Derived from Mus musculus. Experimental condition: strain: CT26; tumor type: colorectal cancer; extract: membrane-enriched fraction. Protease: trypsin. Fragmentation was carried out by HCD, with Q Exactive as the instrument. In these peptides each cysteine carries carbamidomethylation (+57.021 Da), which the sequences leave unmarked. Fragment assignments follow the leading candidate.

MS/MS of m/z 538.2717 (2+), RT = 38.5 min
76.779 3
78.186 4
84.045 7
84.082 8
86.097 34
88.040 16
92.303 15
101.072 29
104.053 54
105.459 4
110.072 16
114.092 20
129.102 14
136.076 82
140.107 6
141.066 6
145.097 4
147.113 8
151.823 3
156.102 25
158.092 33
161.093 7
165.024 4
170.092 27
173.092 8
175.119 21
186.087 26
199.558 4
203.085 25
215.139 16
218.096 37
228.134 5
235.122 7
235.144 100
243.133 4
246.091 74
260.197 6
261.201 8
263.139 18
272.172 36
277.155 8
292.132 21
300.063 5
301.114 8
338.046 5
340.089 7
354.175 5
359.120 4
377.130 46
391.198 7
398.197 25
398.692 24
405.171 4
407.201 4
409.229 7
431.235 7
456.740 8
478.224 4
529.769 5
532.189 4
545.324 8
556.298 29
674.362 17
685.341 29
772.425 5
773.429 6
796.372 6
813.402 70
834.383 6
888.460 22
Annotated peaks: immonium E-H2O = 84.045 | immonium Q = 101.072 | immonium H = 110.072 | immonium Y = 136.076 | y1-NH3 = 158.092 | y1 = 175.119 | internal VQ = 228.134 | a2 = 235.144 | b2 = 263.139 | y2 = 272.172 | b3 = 391.198 | y6-H2O++ = 398.197 | y6-NH3++ = 398.692 | y6++ = 407.201 | y3 = 409.229 | y7++ = 456.740 | y4 = 556.298 | y5 = 685.341 | y6-NH3 = 796.372 | y6 = 813.402
Leading candidate: YVQEFHPR - 99%
Modifications: none | Molecular formula: C50H70N14O13 | Monoisotopic mass: 1074.5247 Da | Mass error: +3.9 ppm | Species: Mus musculus | Order taken from the database: none